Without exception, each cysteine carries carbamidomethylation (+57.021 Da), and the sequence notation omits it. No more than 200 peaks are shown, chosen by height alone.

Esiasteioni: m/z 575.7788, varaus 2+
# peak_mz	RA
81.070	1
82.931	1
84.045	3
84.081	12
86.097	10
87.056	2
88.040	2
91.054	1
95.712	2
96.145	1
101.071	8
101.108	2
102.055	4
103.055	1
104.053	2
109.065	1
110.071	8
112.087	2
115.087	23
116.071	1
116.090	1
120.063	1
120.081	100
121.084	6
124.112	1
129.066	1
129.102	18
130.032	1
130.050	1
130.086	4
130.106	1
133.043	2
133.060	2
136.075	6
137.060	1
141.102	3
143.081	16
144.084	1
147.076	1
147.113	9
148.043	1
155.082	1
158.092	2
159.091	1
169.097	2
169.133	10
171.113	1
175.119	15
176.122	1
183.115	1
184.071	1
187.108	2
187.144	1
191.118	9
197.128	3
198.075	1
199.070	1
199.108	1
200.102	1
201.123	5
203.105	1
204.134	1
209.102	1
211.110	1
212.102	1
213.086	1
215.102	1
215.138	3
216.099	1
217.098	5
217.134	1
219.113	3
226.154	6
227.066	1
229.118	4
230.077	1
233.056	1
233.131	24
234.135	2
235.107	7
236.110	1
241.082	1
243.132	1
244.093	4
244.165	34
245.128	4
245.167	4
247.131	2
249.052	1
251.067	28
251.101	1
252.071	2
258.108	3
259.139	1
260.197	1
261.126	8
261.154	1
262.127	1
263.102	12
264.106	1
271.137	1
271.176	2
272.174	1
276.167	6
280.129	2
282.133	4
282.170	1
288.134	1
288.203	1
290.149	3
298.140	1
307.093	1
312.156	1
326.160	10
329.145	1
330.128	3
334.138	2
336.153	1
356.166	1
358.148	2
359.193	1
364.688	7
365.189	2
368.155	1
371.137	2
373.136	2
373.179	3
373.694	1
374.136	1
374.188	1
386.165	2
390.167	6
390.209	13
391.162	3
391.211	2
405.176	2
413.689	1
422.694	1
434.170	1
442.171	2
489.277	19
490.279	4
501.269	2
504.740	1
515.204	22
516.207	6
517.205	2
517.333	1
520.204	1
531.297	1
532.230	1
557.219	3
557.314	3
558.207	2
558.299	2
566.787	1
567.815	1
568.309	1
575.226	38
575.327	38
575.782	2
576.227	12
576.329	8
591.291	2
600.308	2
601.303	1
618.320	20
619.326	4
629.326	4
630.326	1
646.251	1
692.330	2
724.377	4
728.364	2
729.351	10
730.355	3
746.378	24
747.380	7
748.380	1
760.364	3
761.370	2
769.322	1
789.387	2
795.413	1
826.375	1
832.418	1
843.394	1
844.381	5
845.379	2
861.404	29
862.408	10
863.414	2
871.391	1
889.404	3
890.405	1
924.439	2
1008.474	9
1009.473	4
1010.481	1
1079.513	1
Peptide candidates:
1. AAFDQEVNTR	very strong
Monoisotopic mass: 1149.5415 Da; Precursor error: +1.4 ppm; Matched intensity: 47%; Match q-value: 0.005; Order not fixed by the main ion series: none
Annotation:
y1	175.119
y2	276.167
y3	390.209
y4	489.277
y5	618.320
y6	746.378
y6 2+	373.694
y7	861.404
y8	1008.474
y8 2+	504.740
y9	1079.513
b2	143.081
b3	290.149
b4	405.176
y1-NH3	158.092
y2-NH3	259.139
y3-NH3	373.179
y5-H2O	600.308
y6-H2O	728.364
y6-NH3	729.351
y6-H2O 2+	364.688
y7-H2O	843.394
y7-NH3	844.381
y7-NH3 2+	422.694
a2	115.087
AF-CO internal	191.118
EV-CO internal	201.123
EV-H2O internal	211.110
NT internal	216.099
AF internal	219.113
EV internal	229.118
FD-CO internal	235.107
DQ internal	244.093
QE internal	258.108
FD internal	263.102
AFD internal	334.138
DQE internal	373.136
FDQ internal	391.162
FDQE internal	520.204
imm. E-H2O	84.045
imm. N	87.056
imm. D	88.040
imm. Q	101.071
imm. E	102.055
imm. R-NH3	112.087
imm. F	120.081
a2 iso1	116.090
imm. F iso1	121.084
b2 iso1	144.084
y1 iso1	176.122
FD-CO internal iso1	236.110
FD internal iso1	264.106
y6-H2O 2+ iso1	365.189
y3 iso1	391.211
y4 iso1	490.279
y5 iso1	619.326
y6-NH3 iso1	730.355
y6 iso1	747.380
y6 iso2	748.380
y7-NH3 iso1	845.379
y7 iso1	862.408
y7 iso2	863.414
y8 iso1	1009.473
y8 iso2	1010.481

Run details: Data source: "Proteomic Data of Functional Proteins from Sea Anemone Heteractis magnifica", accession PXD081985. Experimental condition: organism: Heteractis magnifica; material: tentacle tissue. Proteins were cut into peptides with trypsin. Note that the data were acquired on Q Exactive with HCD fragmentation.